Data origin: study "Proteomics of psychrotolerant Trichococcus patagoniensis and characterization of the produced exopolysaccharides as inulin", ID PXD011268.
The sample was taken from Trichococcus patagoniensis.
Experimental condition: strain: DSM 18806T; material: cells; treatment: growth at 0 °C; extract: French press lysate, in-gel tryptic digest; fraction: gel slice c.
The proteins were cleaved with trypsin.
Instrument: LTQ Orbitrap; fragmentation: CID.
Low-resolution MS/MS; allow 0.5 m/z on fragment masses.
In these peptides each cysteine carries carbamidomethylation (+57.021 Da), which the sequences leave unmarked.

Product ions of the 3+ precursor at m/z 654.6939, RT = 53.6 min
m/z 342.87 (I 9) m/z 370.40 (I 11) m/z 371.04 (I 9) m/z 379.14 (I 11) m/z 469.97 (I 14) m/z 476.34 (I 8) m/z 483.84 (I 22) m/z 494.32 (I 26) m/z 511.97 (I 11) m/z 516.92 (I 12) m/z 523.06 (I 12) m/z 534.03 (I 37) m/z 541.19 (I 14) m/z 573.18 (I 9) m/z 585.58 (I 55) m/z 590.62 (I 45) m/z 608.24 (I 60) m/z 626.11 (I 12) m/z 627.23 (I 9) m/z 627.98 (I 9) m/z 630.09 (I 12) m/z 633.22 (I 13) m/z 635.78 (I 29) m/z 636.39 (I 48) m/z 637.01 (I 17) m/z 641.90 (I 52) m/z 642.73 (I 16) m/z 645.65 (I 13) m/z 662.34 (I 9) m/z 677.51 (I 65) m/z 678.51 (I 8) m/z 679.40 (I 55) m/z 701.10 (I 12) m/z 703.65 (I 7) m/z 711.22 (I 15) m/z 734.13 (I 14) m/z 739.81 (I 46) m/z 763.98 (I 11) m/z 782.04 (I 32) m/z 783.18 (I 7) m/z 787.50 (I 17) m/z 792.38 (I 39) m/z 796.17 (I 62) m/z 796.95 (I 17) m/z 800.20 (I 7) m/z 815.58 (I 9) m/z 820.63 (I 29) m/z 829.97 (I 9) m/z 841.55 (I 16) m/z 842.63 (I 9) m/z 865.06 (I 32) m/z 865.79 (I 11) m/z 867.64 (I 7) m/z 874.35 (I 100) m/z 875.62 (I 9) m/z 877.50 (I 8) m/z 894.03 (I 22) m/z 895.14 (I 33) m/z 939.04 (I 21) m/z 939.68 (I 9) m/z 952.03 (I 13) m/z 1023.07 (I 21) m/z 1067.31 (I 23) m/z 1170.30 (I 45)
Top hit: TLGVIGLGAIGAM(ox)LANDGFR (confidence 99%)
Modified residues: oxidation on M13
Calculated mass: 1961.0404 Da
Precursor mass error: +9.9 ppm
Intensity explained: 60%
Cleavages seen: 12 of 19
Protein: D-3-phosphoglycerate dehydrogenase (C8U37_105167, A0A2T5IN82)
Taxon: Trichococcus patagoniensis
Observed mass: 1961.060 Da
Order not shown by the fragments: T1-L2, G3-V4, L7-A9, G11-A12, N16-D17, F19-R20
Peaks accounted for: {"379.14": "y3 +GFR", "608.24": "y5 +ND", "939.04": "y8 +M(ox)LA", "469.97": "y8(2+)", "1067.31": "y10 +GA", "534.03": "y10(2+)", "590.62": "y11(2+) +I", "739.81": "y15(2+)", "796.17": "y16(2+) +I", "874.35": "y18(2+) +GV", "371.04": "b4", "541.19": "b6 +IG", "782.04": "b9 +LGA", "895.14": "b10 +I", "511.97": "b12(2+) +GA", "1170.30": "b13 +M(ox)", "585.58": "b13(2+)", "641.90": "b14(2+) +L", "677.51": "b15(2+) +A", "820.63": "b18(2+) +NDG", "523.06": "b6-H2O", "877.50": "b10-H2O", "633.22": "b14-H2O(2+)", "626.11": "y12(2+) or a7", "711.22": "b8 or y14(2+)", "792.38": "b17(2+) or y7"}